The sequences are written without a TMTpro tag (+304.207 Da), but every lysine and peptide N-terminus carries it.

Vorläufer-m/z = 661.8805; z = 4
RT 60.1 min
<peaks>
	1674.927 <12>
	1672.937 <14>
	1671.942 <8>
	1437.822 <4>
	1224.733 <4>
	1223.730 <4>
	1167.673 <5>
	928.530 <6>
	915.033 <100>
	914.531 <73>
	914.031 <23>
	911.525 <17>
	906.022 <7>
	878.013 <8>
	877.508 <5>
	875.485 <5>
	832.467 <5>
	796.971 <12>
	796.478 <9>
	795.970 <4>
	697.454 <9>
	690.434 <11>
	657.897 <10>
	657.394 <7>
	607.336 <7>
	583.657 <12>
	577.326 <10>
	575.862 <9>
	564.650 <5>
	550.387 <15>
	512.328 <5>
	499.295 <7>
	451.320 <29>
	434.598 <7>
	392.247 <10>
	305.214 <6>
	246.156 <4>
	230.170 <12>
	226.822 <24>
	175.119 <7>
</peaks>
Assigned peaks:
451.320	y1
550.387	y2
697.454	y3
499.295	b2
434.598	b7+++
564.650	b10+++
583.657	b11+++
607.336	b12+++
305.214	intact tag
Top hit: GHLEKAGFENGAQFVK
P(correct): 99%
PTMs: only the fixed ones; Formula: C102[13C]21H193N25[15N]6O32; Intensity explained: 18%; Backbone bonds with an ion: 8 of 15; Measured neutral mass: 2643.493 Da

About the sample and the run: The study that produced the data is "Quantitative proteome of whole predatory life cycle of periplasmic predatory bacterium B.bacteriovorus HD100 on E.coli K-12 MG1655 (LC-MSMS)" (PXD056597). This one is from Bdellovibrio bacteriovorus HD100. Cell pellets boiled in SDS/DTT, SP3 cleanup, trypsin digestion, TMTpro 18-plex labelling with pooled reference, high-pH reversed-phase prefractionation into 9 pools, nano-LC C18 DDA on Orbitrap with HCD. Conditions of this sample: strain: HD100 and K-12 MG1655; material: cell pellet; genotype: wild type; medium: Ca/HEPES buffer. The proteins were cleaved with trypsin. MS/MS acquired on Orbitrap Fusion Lumos.